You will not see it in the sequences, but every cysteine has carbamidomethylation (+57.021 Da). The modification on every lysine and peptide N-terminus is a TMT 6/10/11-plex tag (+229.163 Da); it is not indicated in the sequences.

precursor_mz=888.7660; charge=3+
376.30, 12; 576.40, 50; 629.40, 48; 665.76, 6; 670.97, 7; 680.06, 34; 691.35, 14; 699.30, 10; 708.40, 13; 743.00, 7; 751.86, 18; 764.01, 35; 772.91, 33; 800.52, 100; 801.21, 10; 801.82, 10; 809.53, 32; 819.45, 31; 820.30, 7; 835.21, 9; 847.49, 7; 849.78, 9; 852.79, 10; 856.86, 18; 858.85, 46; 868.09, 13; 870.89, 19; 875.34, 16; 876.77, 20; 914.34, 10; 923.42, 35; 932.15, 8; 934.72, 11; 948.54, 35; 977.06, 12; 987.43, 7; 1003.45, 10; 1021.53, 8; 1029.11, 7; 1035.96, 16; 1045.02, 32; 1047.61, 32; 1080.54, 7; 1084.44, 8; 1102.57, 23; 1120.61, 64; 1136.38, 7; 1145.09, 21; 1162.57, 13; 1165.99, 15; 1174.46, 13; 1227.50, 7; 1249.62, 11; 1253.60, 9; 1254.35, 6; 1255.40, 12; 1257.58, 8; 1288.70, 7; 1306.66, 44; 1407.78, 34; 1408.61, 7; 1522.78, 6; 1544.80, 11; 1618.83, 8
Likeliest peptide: SPMSTNSSVHTGSDVEQDAEK
ID confidence: secure
Modifications: only the fixed ones
Elemental formula: C103[13C]8H180N28[15N]2O43S
Monoisotopic mass: 2663.2750 Da
Bonds covered: 15 of 20
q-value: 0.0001
From protein: MYND-type zinc finger-containing chromatin reader ZMYND8 (ZMYND8, Q9ULU4)
Precursor neutral mass: 2663.276 Da
Order not fixed by the main ion series: P2-N6
Assigned peaks: {"376.30": "y1", "576.40": "y3", "629.40": "b10++", "670.97": "b11-H2O++", "680.06": "b11++", "691.35": "y4", "699.30": "b12-H2O++", "708.40": "b12++", "743.00": "b13-H2O++", "751.86": "b13++", "772.91": "y12++", "800.52": "b14-H2O++", "809.53": "b14++", "819.45": "y5", "820.30": "y5 M+1", "847.49": "b6", "858.85": "b15++", "923.42": "b16++", "948.54": "y6", "987.43": "b17++", "1003.45": "b8-H2O", "1021.53": "b8", "1035.96": "b18-H2O++", "1045.02": "b18++", "1047.61": "y7", "1080.54": "b19++", "1102.57": "b9-H2O", "1120.61": "b9", "1145.09": "b20++", "1162.57": "y8", "1174.46": "y20++", "1249.62": "y9", "1257.58": "b10", "1288.70": "y10-H2O", "1306.66": "y10", "1407.78": "y11", "1408.61": "y11 M+1", "1544.80": "y12"}

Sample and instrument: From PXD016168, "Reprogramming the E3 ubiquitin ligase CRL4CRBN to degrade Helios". Source species: Homo sapiens. Enzymatic digestion was performed using trypsin. Data were collected with CID fragmentation on Orbitrap Fusion Lumos. Fragments were measured at unit resolution, so match them within 0.5 m/z.